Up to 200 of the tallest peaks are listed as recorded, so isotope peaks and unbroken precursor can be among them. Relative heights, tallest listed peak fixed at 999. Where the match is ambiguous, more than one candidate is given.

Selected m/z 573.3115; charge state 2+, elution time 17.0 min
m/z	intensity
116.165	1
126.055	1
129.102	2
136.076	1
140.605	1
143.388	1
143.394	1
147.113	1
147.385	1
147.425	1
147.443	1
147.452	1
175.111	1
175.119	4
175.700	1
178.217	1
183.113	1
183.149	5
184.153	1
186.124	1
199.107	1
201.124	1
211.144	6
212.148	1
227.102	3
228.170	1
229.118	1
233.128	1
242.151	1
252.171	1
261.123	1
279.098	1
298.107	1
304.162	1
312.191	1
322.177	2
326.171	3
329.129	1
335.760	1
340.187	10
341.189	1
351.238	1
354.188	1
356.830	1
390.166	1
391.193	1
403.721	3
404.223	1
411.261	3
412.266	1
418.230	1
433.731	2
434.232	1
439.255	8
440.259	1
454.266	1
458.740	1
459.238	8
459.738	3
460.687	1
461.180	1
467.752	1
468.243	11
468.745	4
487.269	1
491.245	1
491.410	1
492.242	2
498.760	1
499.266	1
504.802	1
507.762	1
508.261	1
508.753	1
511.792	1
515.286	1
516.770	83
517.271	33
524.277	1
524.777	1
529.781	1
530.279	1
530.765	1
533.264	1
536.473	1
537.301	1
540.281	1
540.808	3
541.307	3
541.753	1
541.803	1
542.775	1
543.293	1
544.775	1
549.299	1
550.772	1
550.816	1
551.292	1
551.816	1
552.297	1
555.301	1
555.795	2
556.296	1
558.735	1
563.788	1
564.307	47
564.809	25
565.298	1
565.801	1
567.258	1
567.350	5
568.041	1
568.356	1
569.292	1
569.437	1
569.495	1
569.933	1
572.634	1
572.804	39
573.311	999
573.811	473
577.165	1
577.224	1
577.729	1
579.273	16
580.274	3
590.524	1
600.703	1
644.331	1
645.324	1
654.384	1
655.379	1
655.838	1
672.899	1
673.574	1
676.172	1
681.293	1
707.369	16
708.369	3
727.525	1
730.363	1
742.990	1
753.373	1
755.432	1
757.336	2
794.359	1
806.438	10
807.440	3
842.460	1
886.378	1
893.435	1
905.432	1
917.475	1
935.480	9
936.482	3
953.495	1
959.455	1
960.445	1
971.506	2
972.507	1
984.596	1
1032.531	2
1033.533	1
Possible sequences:
- LPEVKSTSER (confidence 99%)
Formula: C48H84N14O18
Precursor mass error: -0.3 ppm
Share of listed intensity explained: 95%
Bonds covered: 9 of 9
Measured neutral mass: 1144.608 Da
Fragment annotation: y1 = 175.119, y2 = 304.162, y3 = 391.193, y4 = 492.242, y5 = 579.273, y6 = 707.369, y6^2 = 354.188, y7 = 806.438, y7^2 = 403.721, y8 = 935.480, y8^2 = 468.243, y9 = 1032.531, y9^2 = 516.770, b2 = 211.144, b3 = 340.187, b4 = 439.255, b5 = 567.350, b6 = 654.384, b7 = 755.432, b8 = 842.460, b9 = 971.506, y8-18 = 917.475, y8-18^2 = 459.238, y9-18^2 = 507.762, b3-18 = 322.177, b9-18 = 953.495, a2 = 183.149, a3 = 312.191, a4 = 411.261, parent-18^2 = 564.307, parent^2 = 573.311, internal PE-28 = 199.107, internal EV-28 = 201.124, internal PE = 227.102, internal VK = 228.170, internal EV = 229.118, internal PEV = 326.171, internal PEVK = 454.266, a2 13C = 184.153, b2 13C = 212.148, b3 13C = 341.189, y7^2 13C = 404.223, a4 13C = 412.266, b4 13C = 440.259, y8-18^2 13C = 459.738, y8^2 13C = 468.745, y9-18^2 13C = 508.261, y9^2 13C = 517.271, parent-18^2 13C = 564.809, b5 13C = 568.356, parent^2 13C = 573.811, y5 13C = 580.274, y6 13C = 708.369, y7 13C = 807.440, y8 13C = 936.482, b9 13C = 972.507, y9 13C = 1033.533

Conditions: The sample: run type: standard. Fragmentation by HCD. No biological sample was used; the peptides were synthesised.